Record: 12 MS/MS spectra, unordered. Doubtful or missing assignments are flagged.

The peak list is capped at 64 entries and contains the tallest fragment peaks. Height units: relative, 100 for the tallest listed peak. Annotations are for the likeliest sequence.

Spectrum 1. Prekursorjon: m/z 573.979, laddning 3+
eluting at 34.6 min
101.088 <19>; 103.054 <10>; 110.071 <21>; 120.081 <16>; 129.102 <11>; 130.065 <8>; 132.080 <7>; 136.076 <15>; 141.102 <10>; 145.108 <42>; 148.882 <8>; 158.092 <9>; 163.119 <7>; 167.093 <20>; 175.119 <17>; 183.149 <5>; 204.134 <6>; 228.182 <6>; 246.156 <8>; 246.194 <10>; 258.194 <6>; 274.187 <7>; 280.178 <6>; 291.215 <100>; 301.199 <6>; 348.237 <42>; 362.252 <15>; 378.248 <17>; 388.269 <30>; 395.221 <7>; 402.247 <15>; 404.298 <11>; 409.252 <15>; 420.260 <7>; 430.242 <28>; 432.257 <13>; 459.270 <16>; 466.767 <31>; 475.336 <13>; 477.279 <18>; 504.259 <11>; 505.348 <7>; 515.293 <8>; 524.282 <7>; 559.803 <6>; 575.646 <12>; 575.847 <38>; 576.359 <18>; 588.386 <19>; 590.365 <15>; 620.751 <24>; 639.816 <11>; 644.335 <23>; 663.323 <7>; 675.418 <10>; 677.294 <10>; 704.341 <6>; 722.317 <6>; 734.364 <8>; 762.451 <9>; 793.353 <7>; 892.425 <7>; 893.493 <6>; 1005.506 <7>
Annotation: no ion series assigned
First choice: no peptide assigned
Observed mass: 1718.915 Da

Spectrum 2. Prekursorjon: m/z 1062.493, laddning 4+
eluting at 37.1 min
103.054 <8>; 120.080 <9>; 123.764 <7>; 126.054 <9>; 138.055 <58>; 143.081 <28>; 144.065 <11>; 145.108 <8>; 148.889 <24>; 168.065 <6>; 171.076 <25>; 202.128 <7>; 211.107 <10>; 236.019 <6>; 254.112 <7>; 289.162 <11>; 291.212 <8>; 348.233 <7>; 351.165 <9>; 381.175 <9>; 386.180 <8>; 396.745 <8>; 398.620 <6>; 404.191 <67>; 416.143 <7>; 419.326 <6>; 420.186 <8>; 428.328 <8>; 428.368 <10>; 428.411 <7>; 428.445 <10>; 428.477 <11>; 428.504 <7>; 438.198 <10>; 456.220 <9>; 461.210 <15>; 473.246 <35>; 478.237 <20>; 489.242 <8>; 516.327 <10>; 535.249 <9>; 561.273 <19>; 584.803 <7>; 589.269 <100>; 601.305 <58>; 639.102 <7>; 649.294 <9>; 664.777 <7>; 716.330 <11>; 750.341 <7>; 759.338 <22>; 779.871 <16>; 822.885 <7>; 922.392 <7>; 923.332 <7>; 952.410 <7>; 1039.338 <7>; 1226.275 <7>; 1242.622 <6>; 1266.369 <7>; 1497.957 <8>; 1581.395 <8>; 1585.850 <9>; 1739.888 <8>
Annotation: no ion series assigned
First choice: unassigned
Observed mass: 4245.943 Da

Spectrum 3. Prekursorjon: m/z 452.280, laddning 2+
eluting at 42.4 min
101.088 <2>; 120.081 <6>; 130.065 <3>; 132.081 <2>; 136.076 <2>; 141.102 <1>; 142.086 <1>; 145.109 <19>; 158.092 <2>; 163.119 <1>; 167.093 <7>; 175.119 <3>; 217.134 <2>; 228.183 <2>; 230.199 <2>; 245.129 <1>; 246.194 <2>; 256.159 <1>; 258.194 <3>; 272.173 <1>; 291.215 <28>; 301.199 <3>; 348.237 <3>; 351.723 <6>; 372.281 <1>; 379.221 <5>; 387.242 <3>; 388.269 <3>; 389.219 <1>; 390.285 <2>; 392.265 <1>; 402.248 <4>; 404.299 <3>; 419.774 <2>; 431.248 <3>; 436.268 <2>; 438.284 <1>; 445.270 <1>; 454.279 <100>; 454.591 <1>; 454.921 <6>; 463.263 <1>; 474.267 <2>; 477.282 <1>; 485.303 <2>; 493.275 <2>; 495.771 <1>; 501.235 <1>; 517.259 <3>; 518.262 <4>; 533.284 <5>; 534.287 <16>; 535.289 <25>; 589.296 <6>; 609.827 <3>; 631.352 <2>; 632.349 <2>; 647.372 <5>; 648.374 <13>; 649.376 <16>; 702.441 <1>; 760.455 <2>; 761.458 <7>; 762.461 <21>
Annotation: no ion series assigned
First choice: none found
Observed mass: 902.545 Da

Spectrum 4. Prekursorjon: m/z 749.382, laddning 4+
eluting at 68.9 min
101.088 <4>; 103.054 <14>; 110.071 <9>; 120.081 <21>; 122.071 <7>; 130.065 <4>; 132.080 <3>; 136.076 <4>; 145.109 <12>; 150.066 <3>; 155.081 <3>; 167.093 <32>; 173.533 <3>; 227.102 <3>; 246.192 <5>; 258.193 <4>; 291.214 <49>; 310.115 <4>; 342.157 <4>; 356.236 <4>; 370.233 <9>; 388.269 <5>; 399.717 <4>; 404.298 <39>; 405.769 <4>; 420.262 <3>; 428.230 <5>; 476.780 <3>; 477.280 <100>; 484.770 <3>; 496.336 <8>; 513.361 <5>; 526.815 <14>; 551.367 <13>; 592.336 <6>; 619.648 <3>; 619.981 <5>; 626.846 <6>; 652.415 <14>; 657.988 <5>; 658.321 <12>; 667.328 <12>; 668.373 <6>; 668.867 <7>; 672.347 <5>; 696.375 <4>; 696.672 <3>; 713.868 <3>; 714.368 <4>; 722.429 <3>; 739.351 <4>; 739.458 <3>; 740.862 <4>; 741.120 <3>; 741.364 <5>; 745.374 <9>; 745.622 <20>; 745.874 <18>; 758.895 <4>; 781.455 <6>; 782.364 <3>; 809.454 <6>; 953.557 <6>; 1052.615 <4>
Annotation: no ion series assigned
First choice: no reliable match
Observed mass: 2993.499 Da

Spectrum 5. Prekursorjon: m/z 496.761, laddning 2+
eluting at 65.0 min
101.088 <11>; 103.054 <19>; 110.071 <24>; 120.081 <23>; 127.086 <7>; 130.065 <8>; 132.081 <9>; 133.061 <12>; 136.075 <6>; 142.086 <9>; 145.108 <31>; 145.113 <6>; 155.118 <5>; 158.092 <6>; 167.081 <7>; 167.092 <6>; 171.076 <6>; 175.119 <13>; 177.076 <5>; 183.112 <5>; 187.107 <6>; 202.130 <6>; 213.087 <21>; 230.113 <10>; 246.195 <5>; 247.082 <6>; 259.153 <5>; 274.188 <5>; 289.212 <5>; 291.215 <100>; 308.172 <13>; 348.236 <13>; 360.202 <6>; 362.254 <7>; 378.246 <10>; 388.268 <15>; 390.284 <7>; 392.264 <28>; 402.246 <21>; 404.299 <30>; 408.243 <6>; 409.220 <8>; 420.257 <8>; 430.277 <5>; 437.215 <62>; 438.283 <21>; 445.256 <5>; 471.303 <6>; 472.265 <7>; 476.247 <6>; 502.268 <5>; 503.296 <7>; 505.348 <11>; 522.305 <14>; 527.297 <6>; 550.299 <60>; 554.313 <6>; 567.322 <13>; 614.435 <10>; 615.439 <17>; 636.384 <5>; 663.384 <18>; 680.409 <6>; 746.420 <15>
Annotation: no ion series assigned
First choice: none found
Observed mass: 991.507 Da

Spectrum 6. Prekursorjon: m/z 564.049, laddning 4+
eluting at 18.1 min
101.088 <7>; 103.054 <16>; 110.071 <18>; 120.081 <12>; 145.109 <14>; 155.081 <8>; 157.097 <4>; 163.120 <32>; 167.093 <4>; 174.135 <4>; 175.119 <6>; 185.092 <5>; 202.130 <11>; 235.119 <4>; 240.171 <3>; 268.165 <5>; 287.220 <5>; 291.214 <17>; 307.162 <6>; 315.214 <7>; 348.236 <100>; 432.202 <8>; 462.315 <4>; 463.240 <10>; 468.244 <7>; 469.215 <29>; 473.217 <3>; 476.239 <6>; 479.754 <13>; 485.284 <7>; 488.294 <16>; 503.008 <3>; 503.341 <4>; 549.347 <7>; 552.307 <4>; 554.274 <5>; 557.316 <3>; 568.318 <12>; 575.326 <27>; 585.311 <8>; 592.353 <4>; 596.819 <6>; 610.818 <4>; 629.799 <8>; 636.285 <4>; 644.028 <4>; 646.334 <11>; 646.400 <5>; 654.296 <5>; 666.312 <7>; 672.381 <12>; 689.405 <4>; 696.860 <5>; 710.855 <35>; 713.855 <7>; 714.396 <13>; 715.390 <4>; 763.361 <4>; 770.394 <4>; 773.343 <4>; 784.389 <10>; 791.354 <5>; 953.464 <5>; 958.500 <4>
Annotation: no ion series assigned
First choice: none found
Observed mass: 2252.167 Da

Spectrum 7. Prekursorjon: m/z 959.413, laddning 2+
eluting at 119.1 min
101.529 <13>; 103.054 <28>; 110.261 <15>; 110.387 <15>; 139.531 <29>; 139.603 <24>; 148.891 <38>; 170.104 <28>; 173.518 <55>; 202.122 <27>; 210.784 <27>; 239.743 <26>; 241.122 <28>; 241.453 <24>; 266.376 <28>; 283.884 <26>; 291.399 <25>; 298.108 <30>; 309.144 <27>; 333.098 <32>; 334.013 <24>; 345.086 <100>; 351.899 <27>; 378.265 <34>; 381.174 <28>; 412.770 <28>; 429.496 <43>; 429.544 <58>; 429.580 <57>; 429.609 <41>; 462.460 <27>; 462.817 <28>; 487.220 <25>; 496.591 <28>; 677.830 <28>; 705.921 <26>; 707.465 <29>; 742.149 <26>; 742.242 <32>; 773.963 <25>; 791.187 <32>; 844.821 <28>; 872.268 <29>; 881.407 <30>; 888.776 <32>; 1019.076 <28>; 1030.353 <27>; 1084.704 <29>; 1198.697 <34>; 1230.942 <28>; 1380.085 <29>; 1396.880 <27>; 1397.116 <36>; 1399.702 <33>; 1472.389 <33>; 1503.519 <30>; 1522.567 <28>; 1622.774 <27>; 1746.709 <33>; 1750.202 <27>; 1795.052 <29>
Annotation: no ion series assigned
First choice: no peptide assigned
Observed mass: 1916.811 Da

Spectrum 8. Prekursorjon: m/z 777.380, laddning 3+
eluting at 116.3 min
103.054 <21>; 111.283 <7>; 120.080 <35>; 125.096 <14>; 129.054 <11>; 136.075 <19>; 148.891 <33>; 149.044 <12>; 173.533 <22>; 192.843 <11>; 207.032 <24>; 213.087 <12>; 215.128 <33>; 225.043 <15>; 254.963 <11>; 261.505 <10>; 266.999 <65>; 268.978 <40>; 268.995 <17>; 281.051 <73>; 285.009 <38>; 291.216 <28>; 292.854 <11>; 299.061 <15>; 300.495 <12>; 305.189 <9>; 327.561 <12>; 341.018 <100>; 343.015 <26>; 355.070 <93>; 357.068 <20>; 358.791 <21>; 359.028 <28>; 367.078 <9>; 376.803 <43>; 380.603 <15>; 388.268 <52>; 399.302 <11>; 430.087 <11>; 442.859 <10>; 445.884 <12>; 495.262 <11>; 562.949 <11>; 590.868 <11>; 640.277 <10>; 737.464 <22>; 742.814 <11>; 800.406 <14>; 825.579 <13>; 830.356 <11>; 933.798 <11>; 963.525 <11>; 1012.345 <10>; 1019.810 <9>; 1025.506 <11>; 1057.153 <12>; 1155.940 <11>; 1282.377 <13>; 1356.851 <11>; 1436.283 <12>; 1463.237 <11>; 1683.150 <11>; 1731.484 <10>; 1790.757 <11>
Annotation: no ion series assigned
First choice: no confident match
Observed mass: 2329.118 Da

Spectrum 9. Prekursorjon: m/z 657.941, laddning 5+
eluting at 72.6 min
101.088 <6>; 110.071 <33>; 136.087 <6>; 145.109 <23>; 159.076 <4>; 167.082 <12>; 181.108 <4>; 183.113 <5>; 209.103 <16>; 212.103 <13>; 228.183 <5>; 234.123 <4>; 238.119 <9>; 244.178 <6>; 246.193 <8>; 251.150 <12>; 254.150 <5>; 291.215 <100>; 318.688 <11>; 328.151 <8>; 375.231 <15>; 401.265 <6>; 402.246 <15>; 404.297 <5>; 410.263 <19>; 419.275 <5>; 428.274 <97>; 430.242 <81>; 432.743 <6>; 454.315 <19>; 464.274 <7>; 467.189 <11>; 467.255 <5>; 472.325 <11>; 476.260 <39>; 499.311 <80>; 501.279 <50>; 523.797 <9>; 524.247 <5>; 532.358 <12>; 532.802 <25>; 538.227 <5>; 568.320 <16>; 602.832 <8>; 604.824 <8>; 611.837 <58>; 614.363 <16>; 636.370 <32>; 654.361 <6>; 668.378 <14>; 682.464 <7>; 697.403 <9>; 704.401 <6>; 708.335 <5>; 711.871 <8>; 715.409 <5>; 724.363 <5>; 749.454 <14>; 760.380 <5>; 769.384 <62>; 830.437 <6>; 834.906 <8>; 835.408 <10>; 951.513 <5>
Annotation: no ion series assigned
First choice: no reliable match
Observed mass: 3284.669 Da

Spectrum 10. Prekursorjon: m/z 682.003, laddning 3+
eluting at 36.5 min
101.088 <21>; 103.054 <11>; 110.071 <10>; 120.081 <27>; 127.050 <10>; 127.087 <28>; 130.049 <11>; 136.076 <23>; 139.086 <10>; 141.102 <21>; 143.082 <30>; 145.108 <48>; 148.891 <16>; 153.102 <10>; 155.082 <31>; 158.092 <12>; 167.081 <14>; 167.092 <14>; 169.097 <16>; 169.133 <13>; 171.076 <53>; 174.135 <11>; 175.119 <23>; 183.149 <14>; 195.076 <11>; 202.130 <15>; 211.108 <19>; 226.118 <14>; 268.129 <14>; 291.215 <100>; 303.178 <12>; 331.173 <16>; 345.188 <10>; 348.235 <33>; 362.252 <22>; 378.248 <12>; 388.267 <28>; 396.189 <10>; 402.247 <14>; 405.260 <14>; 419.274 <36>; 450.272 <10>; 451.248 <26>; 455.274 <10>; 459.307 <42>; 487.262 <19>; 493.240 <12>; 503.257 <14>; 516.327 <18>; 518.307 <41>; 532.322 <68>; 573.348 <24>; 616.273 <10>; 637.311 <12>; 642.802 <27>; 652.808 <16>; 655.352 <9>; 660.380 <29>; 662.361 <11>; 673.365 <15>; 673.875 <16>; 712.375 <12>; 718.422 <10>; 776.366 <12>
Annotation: no ion series assigned
First choice: unidentified
Observed mass: 2042.987 Da

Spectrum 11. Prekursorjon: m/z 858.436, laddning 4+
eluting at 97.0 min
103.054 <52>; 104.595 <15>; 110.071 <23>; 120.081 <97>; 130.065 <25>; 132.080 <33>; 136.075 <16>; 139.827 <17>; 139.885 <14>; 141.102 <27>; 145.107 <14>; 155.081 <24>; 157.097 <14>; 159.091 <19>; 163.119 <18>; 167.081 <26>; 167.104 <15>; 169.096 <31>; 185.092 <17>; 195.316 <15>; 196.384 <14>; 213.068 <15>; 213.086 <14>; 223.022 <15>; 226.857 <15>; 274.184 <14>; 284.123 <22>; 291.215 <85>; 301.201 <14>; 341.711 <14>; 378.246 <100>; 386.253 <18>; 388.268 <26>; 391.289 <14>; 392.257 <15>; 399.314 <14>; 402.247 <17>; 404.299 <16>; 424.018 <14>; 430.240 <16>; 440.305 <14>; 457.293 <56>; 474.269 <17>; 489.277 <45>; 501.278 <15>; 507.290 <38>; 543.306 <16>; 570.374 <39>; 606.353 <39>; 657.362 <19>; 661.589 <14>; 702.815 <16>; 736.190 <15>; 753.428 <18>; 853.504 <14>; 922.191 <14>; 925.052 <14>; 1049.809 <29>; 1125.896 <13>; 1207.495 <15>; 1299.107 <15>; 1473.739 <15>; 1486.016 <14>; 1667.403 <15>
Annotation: no ion series assigned
First choice: unidentified
Observed mass: 3429.715 Da

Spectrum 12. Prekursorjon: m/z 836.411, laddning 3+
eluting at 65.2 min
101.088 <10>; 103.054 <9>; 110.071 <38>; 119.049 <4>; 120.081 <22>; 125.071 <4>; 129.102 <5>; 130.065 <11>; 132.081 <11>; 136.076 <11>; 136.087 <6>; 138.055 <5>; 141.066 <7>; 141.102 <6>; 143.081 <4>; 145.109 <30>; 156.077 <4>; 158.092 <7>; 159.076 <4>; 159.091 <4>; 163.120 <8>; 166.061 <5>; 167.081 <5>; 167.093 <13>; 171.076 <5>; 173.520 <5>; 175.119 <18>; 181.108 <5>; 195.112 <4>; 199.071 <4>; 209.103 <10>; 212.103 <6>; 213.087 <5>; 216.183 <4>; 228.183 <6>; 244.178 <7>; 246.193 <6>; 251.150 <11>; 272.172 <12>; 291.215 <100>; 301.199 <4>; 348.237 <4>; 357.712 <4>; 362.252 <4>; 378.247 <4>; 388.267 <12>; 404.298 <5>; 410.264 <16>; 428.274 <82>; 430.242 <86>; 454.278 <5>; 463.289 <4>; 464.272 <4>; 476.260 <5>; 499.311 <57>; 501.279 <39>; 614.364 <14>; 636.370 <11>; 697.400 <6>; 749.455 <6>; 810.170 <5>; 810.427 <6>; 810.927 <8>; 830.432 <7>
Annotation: no ion series assigned
First choice: unidentified
Observed mass: 2506.211 Da

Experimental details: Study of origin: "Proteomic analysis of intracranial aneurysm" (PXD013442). The sample material stems from Homo sapiens. Conditions of this sample: material: brain vessel tissue; groups in itraq mix: control and three intracranial aneurysm subgroups (pooled). For digestion, trypsin was used. The mass spectrometer used was LTQ Orbitrap, with HCD as the fragmentation method.